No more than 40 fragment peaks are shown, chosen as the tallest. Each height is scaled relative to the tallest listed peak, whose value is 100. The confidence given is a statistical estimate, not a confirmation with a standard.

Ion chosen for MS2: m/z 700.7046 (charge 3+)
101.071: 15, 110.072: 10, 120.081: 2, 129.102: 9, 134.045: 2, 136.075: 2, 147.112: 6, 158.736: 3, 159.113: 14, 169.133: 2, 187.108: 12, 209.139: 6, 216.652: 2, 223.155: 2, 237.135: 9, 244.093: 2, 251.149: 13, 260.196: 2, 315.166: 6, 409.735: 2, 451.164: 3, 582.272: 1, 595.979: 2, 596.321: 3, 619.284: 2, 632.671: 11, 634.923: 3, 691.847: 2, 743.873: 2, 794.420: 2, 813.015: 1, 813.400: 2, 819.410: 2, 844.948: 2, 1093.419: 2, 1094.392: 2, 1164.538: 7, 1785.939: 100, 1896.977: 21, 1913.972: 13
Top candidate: HVLYVEHRHLNPDTELK
Match confidence: 75%
Lower-ranked matches: other [25%]
Neutral mass: 2099.092 Da
What each peak is:
- 110.072: immonium H
- 129.102: y1-H2O
- 136.075: immonium Y
- 147.112: y1
- 209.139: a2
- 237.135: b2
- 260.196: y2
- 794.420: y13^2+

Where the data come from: Species: Homo sapiens. Conditions of this sample: strain: HCT116; material: cells; treatment: DSP crosslinking; extract: immunoprecipitation, on-bead tryptic digest. Protease for the digest: trypsin. Tandem mass spectra were obtained on Q Exactive Plus. Fragments with a clear isotope pattern were recalculated as singly charged ions.